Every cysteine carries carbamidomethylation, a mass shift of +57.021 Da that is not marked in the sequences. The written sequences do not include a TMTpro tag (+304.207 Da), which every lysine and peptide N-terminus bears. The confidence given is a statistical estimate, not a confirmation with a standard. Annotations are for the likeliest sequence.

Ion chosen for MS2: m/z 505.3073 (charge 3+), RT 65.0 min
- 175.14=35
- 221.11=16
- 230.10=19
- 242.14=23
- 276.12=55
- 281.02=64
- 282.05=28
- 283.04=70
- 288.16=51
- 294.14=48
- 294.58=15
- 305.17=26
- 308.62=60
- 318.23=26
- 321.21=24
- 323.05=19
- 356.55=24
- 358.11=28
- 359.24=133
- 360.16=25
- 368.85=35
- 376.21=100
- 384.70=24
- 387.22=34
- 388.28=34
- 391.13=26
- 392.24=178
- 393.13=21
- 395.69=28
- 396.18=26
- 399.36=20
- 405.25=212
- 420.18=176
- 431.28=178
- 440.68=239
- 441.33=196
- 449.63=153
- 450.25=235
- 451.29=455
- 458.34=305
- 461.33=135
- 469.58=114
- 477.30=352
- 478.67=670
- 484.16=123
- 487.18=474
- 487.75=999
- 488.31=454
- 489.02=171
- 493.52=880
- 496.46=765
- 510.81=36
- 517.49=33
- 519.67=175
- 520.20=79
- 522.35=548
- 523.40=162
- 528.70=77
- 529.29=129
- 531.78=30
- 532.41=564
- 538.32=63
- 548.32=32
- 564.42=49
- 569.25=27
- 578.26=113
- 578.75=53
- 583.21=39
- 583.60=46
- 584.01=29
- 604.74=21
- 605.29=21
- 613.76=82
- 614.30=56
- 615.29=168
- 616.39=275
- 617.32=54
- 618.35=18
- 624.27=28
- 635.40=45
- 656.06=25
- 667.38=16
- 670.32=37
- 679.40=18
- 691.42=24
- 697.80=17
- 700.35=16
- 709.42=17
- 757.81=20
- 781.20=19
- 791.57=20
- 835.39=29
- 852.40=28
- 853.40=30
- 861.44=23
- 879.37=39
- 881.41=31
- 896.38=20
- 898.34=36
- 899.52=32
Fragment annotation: 451.29 = y1 +K; 522.35 = y2 +A; 635.40 = y3 +L; 519.67 = y7^2+; 477.30 = b2 +GD; 578.26 = b3 +T; 691.42 = b4 +L; 879.37 = b6 +ST; 440.68 = b6^2+; 532.41 = b8^2+ +LA; 431.28 = b6-H2O^2+; 487.75 = b7-H2O^2+; 523.40 = y2 13C
What it could be:
  GDTLSTLAK, very likely
Modifications: only the fixed ones
Formula: C54[13C]14H118N12[15N]4O21
Calculated monoisotopic mass: 1512.9009 Da
Intensity explained: 32%
Cleavages seen: 6 of 8
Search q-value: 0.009
From protein: LysM domain-containing protein (KY5_7199c, A0A291QL12)
Location: 117-125
Measured neutral mass: 1512.900 Da
Residues the ladder does not order: G1-D2, S5-T6

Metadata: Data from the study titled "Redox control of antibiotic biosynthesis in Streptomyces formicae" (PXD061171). The sample was obtained from Streptomyces formicae. Sample conditions: material: whole-cell biomass; medium: SFM agar; time: 5 days growth. Proteolysis was carried out with trypsin. Spectra were recorded on Orbitrap Eclipse using CID fragmentation. The fragment scans are low resolution (about ±0.5 m/z).